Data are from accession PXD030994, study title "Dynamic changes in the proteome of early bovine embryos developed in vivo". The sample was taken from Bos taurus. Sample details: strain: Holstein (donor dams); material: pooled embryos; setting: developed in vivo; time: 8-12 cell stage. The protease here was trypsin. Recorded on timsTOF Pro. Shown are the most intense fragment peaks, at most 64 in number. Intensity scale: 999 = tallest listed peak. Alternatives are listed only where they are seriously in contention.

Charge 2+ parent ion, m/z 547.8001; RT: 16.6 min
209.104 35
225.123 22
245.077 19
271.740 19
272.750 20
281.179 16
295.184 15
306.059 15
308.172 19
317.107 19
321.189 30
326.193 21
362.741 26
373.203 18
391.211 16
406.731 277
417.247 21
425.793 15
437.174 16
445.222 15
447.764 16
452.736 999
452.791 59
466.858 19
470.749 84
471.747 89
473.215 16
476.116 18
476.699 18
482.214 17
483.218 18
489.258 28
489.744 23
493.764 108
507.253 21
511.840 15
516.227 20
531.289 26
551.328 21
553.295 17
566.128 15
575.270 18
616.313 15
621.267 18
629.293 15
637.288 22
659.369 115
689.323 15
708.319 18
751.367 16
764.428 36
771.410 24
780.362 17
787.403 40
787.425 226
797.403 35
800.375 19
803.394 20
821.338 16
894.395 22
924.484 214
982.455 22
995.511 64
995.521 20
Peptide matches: {"VAHQLEELR": 0.99}
Modifications: none
Elemental formula: C47H79N15O15
Precursor error: -2.2 ppm
Backbone bonds with an ion: 5 of 8
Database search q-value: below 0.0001
Protein: Chromogranin-A (CHGA, P05059)
Residues: 439-447
Protein's organism: Bos taurus
Precursor neutral mass: 1093.586 Da
Order taken from the database: L5-E6, E7-R9
Fragment annotation:
  308.172 b3+
  417.247 y3+
  489.258 y8-H2O++
  659.369 y5+
  787.425 y6+
  924.484 y7+
  995.521 y8+